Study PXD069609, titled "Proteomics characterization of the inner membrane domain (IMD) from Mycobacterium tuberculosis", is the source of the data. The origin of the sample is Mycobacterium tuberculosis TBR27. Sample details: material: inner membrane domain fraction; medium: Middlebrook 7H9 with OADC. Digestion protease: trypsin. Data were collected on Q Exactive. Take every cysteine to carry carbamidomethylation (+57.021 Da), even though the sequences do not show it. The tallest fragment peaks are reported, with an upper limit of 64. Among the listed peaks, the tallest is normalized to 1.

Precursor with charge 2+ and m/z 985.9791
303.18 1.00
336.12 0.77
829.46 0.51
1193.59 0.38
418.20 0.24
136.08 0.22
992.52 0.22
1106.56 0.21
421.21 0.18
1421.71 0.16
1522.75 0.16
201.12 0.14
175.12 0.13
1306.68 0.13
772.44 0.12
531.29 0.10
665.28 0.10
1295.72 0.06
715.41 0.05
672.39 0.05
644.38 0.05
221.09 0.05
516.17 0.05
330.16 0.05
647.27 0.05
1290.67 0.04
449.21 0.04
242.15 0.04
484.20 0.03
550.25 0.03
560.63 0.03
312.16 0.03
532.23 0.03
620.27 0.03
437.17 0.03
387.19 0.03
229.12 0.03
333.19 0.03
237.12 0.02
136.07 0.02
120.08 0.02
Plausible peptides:
#1 YGDITDLSNYGGALIDQR (very high)
Molecular formula: C85H131N23O31
Calculated monoisotopic mass: 1969.9381 Da
Matched intensity: 93%
Backbone bonds with an ion: 16 of 17
Measured neutral mass: 1969.944 Da
Fragment ions: 303.18: y2; 336.12: b3; 829.46: y8; 1193.59: y11; 418.20: y3; 136.08: Y immonium; 992.52: y9; 1106.56: y10; 421.21: a4; 1421.71: y13; 1522.75: y14; 201.12: internal LS; 175.12: y1; 1306.68: y12; 772.44: y7; 531.29: y4; 665.28: b6; 715.41: y6; 644.38: y5; 221.09: b2; 330.16: internal DIT; 647.27: b6-H2O; 449.21: b4; 242.15: internal GAL; 550.25: b5; 312.16: internal DIT-H2O; 532.23: b5-H2O; 387.19: internal GDIT; 229.12: internal DI